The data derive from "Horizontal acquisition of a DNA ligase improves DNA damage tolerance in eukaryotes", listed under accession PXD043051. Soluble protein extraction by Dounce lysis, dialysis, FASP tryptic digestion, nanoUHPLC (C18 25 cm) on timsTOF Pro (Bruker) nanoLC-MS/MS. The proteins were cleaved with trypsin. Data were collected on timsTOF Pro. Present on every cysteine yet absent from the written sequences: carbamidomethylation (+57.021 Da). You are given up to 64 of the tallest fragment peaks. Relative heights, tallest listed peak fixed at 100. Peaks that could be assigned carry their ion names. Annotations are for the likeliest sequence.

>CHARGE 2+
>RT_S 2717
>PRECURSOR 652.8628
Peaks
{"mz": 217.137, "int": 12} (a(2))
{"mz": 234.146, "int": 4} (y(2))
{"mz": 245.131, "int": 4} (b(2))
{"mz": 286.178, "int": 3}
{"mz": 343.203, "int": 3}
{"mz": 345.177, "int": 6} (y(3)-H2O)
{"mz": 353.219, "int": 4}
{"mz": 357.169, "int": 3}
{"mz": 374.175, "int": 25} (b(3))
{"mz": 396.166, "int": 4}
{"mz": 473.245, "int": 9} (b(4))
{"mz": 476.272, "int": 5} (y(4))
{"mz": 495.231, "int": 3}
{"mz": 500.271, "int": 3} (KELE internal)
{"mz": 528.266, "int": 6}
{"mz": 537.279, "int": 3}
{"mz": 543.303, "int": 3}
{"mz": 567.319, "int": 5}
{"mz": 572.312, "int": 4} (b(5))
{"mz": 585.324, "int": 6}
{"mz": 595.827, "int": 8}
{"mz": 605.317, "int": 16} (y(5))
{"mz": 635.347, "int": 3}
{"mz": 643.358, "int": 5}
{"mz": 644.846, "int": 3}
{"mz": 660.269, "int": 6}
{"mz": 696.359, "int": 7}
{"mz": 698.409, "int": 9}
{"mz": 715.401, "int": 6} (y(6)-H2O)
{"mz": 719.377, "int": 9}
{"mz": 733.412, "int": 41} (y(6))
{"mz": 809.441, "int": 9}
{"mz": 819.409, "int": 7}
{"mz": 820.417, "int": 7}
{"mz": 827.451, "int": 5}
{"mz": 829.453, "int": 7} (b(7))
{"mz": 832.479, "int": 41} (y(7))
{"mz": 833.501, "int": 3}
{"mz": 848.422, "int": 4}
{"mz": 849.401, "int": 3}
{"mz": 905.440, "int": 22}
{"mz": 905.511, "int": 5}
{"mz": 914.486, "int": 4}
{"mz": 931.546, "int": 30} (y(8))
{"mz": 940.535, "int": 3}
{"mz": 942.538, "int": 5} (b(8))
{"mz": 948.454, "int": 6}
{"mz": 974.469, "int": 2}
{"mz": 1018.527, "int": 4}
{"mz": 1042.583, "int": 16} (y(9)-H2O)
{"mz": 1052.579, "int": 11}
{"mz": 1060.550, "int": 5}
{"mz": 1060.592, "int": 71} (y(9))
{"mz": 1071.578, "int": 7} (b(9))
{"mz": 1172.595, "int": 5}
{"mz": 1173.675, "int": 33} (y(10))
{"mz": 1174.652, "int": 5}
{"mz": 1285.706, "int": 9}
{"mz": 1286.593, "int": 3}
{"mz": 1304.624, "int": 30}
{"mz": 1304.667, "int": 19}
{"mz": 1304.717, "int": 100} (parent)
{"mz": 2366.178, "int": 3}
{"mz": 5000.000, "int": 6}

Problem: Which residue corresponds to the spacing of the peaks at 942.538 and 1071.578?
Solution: The peaks are 129.040 apart, matching glutamate (E) with residue mass 129.043.

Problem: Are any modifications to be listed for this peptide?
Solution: Negative.

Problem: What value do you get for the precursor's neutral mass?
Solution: M = (m/z − 1.00728) × 2 = 1303.711 Da.

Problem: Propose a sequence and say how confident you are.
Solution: MIEVVKELESK
Confidence: high, 99%